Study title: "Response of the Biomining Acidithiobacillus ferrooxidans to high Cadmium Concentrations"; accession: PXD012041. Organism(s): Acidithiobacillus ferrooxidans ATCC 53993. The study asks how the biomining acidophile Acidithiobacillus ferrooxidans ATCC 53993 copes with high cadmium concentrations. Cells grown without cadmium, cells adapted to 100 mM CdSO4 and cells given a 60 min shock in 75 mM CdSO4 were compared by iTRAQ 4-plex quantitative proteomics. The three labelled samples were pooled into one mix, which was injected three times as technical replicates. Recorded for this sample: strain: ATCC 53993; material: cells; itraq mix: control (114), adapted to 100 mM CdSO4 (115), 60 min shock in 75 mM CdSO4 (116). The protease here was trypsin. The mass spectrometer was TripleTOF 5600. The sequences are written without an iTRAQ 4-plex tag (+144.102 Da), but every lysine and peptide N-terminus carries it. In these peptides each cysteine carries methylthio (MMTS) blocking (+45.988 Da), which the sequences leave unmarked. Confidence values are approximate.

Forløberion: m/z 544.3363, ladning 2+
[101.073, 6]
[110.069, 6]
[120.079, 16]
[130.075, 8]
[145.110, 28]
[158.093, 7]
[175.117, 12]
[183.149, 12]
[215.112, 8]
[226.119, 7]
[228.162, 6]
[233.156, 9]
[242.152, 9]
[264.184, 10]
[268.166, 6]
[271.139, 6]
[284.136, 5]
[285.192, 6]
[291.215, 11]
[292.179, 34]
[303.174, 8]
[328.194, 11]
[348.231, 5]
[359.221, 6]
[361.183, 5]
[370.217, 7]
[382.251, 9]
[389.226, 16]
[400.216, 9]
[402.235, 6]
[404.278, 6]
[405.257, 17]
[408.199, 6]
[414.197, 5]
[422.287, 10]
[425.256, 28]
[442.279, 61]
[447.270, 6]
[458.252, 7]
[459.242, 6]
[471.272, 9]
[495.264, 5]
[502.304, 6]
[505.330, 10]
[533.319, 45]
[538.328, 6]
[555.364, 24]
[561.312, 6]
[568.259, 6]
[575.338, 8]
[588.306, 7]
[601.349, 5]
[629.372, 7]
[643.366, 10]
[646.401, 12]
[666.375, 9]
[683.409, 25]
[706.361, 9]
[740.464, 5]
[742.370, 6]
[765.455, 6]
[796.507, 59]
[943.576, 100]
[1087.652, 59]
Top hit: FLQIPIGR (prob. 99%)
Mods: only the fixed ones
Chemical formula: C49[13C]3H86N13[15N]O11
Mass error: -8.4 ppm
Matched intensity: 48%
Cleavages seen: 5 of 7
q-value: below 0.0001
Protein match: Ribose-phosphate pyrophosphokinase (prs, A0A2W1K2L4)
Protein positions: 24-31
Protein's organism: Acidithiobacillus ferrooxidans
Order taken from the database: P5-G7
Fragment annotation: y1 = 175.117; y4 = 442.279; y5 = 555.364; y6 = 683.409; y7 = 796.507; b1 = 292.179; b2 = 405.257; b3 = 533.319; b4 = 646.401; y1-NH3 = 158.093; y2-NH3 = 215.112; y3-NH3 = 328.194; y4-NH3 = 425.256; y5-NH3 = 538.328; b4-NH3 = 629.372; a1 = 264.184; a3 = 505.330; int(PIG) = 268.166; imm(F) = 120.079; cleaved tag = 145.110